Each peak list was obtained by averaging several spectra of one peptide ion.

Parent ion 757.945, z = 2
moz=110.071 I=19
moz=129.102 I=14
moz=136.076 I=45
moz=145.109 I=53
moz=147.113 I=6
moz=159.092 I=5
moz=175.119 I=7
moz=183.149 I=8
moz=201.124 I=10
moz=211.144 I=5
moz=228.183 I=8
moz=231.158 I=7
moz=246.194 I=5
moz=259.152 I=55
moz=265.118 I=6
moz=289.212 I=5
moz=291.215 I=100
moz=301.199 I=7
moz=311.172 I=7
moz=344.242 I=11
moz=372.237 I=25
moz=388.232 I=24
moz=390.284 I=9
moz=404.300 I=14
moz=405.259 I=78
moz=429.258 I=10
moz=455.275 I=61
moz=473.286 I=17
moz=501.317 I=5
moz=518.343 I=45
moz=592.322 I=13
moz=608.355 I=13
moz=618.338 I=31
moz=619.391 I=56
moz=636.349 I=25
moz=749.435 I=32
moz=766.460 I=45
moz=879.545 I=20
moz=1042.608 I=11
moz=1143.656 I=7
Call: [+144.1021]-NITYLFTINK[+144.1021] - 0.99
Modified residues: an iTRAQ 4-plex tag on the N-terminus and an iTRAQ 4-plex tag on K10 | Chemical formula: C66[13C]6H115N15[15N]2O18 | Monoisotopic mass: 1513.8748 Da | Explained intensity: 84% | Backbone bonds with an ion: 9 of 9
Assignments: 136.08 [Y immonium] | 145.11 [cleaved tag] | 231.16 [a1+] | 259.15 [b1+] | 265.12 [internal TY] | 291.22 [y1+] | 344.24 [a2+] | 372.24 [b2+] | 388.23 [y2-NH3+] | 405.26 [y2+] | 455.28 [b3-H2O+] | 473.29 [b3+] | 501.32 [y3-NH3+] | 518.34 [y3+] | 608.36 [a4+] | 618.34 [b4-H2O+] | 619.39 [y4+] | 636.35 [b4+] | 749.44 [b5+] | 766.46 [y5+] | 879.55 [y6+] | 1042.61 [y7+] | 1143.66 [y8+]

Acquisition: The biological source of the sample is Plasmodium falciparum. Fragmentation type: HCD.